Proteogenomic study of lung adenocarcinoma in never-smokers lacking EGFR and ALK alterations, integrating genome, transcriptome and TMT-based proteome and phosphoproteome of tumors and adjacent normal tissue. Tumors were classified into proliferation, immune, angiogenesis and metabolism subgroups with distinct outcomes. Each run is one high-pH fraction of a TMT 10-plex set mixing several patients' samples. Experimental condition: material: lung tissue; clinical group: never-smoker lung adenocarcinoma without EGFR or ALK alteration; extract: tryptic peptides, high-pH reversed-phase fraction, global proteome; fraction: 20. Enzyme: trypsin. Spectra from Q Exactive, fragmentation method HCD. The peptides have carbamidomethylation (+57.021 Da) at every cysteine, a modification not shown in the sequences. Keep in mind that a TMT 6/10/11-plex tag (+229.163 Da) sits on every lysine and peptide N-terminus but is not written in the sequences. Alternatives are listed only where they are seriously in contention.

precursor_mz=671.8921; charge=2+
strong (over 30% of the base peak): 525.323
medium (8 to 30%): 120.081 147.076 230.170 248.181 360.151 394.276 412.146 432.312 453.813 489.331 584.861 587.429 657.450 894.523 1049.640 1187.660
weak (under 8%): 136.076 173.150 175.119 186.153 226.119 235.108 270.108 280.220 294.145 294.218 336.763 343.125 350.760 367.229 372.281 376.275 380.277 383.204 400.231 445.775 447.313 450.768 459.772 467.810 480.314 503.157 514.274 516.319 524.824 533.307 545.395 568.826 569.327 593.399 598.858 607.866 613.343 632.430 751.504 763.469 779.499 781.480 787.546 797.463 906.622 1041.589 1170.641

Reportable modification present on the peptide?
The answer is no.

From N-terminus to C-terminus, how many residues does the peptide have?
7 residues in total.

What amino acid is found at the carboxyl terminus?
Glutamine, symbol Q.

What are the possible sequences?
KLSFDFQ, highly likely

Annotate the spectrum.
120.081 = imm. F | 147.076 = y1 | 230.170 = intact tag | 294.145 = y2 | 467.810 = b4^2 | 516.319 = b5-18^2 | 525.323 = b5^2 | 587.429 = b1 | 598.858 = b6^2 | 787.546 = b3 | 1049.640 = b5
Probable co-eluting peptide: HLISTHFAPGDFQGFALVNPQR/4 at m/z 671.11, with 175.119 = y1 | 400.231 = y3 | 480.314 = b2 | 514.274 = y4 | 593.399 = b3 | 613.343 = y5 | 781.480 = b5 | 797.463 = y7